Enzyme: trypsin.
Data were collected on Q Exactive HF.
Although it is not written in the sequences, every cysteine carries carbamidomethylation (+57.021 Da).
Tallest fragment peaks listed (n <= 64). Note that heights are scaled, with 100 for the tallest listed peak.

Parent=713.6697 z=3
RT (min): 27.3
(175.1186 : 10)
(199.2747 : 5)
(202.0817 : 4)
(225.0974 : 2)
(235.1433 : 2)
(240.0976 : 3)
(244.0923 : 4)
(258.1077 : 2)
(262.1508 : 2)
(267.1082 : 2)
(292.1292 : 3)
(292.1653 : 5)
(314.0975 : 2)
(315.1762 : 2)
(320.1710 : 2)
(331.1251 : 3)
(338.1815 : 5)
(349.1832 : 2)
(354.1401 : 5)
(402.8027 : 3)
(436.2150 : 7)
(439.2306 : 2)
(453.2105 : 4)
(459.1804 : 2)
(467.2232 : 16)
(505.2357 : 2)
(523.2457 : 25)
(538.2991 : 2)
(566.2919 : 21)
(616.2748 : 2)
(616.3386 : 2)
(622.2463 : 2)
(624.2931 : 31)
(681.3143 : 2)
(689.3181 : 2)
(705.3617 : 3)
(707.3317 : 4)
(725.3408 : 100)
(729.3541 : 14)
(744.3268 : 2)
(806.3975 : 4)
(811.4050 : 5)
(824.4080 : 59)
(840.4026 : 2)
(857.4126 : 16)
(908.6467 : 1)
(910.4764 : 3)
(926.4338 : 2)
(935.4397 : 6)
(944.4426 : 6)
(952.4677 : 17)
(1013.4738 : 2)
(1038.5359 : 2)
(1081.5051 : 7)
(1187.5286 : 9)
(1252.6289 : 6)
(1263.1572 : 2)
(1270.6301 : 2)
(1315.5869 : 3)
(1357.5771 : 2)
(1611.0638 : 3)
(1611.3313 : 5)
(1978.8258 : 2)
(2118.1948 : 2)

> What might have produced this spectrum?
ISHEVYQSNEQVTTSSSSR, 0.99

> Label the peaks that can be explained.
m/z 175.1186: y1+
m/z 262.1508: y2+
m/z 349.1832: y3+
m/z 436.2150: y4+
m/z 523.2457: y5+
m/z 624.2931: y6+
m/z 725.3408: y7+
m/z 824.4080: y8+
m/z 952.4677: y9+
m/z 1081.5051: y10+
m/z 338.1815: b3+
m/z 467.2232: b4+
m/z 566.2919: b5+
m/z 729.3541: b6+
m/z 857.4126: b7+
m/z 944.4426: b8+
m/z 1187.5286: b10+
m/z 1315.5869: b11+
m/z 505.2357: y5-H2O+
m/z 707.3317: y7-H2O+
m/z 806.3975: y8-H2O+
m/z 935.4397: y9-NH3+
m/z 320.1710: b3-H2O+
m/z 926.4338: b8-H2O+
m/z 439.2306: a4+
m/z 538.2991: a5+
m/z 202.0817: SN internal
m/z 225.0974: SH internal
m/z 240.0976: EQ-H2O internal
m/z 244.0923: NE internal
m/z 258.1077: EQ internal
m/z 267.1082: HE internal
m/z 292.1292: YQ internal
m/z 331.1251: SNE internal
m/z 354.1401: SHE internal
m/z 453.2105: SHEV internal
m/z 459.1804: QSNE internal